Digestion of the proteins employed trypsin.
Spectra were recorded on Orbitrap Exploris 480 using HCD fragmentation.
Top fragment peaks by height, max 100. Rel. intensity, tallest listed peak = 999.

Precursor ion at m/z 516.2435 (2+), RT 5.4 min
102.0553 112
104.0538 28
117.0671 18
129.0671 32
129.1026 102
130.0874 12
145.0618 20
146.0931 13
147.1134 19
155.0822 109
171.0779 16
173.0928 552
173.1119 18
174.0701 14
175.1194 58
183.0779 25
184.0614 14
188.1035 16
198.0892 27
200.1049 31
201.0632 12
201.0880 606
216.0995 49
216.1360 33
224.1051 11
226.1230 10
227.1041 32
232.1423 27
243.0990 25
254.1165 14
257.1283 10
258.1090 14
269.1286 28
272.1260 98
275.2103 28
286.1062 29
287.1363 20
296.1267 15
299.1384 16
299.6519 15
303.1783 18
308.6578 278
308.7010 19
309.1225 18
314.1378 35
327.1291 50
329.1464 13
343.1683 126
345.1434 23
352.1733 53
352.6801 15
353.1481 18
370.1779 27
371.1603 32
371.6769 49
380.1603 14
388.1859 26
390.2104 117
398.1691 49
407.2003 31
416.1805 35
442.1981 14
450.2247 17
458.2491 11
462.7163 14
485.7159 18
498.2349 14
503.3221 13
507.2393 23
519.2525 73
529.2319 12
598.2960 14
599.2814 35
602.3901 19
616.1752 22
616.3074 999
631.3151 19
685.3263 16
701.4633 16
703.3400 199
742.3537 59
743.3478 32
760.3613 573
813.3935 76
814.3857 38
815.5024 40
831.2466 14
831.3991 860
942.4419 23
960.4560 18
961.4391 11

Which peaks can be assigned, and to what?
* 102.0553 = imm(E)
* 117.0671 = internal GS-28
* 129.0671 = internal AG
* 145.0618 = internal GS
* 173.0928 = a2
* 175.1194 = y1
* 183.0779 = b2-18
* 198.0892 = internal AGS-18
* 201.0880 = b2
* 216.0995 = internal AGS
* 227.1041 = internal PE
* 232.1423 = y2
* 254.1165 = b3-18
* 258.1090 = internal EAG
* 272.1260 = b3
* 296.1267 = internal SPE-18
* 299.6519 = y6-18^2
* 303.1783 = y3
* 308.6578 = y6^2
* 314.1378 = internal SPE
* 329.1464 = b4
* 343.1683 = y7-18^2
* 345.1434 = internal EAGS
* 352.1733 = y7^2
* 371.1603 = internal GSPE
* 371.6769 = y8-18^2
* 388.1859 = a5
* 390.2104 = y4
* 398.1691 = b5-18
* 407.2003 = y9-18^2
* 416.1805 = b5
* 442.1981 = internal PESAG
* 507.2393 = prec-18^2
* 519.2525 = y5
* 598.2960 = y6-18
* 599.2814 = y6-17
* 616.3074 = y6
* 685.3263 = y7-18
* 703.3400 = y7
* 742.3537 = y8-18
* 760.3613 = y8
* 813.3935 = y9-18
* 831.3991 = y9

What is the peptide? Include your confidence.
AEAGSPESAGR - 99%
Probable co-eluting peptide: GRNVVLDKK (2+), giving y1 147.1134, y2 275.2103, y4 503.3221, y5 602.3901, y6 701.4633, y7 815.5024